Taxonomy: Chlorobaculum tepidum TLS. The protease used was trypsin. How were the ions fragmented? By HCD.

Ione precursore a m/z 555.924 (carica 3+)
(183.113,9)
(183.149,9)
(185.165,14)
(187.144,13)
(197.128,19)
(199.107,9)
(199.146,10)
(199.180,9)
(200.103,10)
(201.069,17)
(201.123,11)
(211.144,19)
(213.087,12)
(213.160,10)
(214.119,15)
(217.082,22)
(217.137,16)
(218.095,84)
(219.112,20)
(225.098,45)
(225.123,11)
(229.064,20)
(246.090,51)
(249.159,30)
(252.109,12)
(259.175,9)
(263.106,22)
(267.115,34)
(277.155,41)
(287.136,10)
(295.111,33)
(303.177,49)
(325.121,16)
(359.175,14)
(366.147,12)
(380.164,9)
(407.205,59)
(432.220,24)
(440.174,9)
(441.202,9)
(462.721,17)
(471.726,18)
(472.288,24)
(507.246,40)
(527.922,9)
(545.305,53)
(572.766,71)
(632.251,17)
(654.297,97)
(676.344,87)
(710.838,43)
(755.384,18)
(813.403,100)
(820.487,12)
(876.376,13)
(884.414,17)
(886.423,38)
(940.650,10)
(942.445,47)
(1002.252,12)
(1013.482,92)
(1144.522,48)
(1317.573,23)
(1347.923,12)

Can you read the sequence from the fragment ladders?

Precursor (3+) at m/z 555.924: neutral mass 1664.750 Da.

y ions: C-terminus first, starting mass water plus a proton (19.018):
y2 303.177: +284.159 = a gap that may be Q + R (this step gives no order)
y3 432.220: +129.043 = E
y4 545.305: +113.085 = L/I
y5 676.344: +131.039 = M
y6 813.403: +137.059 = H
y7 942.445: +129.042 = E
y8 1013.482: +71.037 = A
y9 1144.522: +131.040 = M
The last y ion falls 521.24 short of MH+, which corresponds to a gap that this step does not resolve

b series, N-terminal end first, starting from the mass of a proton (1.007):
b2 246.090: +245.083 = a gap that may be M + N (this step gives no order)
b3 359.175: +113.085 = L/I

Joining the ladders at b 359.175 and y 1144.522: 163.07 = Y

So far the sequence reads <gap 245.083>LYMAEHMLE<gap 284.159>, with masses in place of the unread parts. L stands for leucine or isoleucine, which have the same mass.

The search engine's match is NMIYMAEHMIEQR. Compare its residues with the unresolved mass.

Gap 245.083 -> NM (245.083)
Gap 284.159 -> QR (284.160)
Whole peptide: calculated 1664.747 Da, measured 1664.750.

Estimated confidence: very high, 99%
Peak annotations: 303.177: y2+, 432.220: y3+, 545.305: y4+, 676.344: y5+, 813.403: y6+, 407.205: y6++, 942.445: y7+, 471.726: y7++, 1013.482: y8+, 507.246: y8++, 1144.522: y9+, 572.766: y9++, 654.297: y10++, 710.838: y11++, 246.090: b2+, 359.175: b3+, 462.721: y7-H2O++, 229.064: b2-NH3+, 218.095: a2+, 249.159: int(IY-CO), 267.115: int(YM-CO), 277.155: int(IY), 295.111: int(YM), 366.147: int(YMA)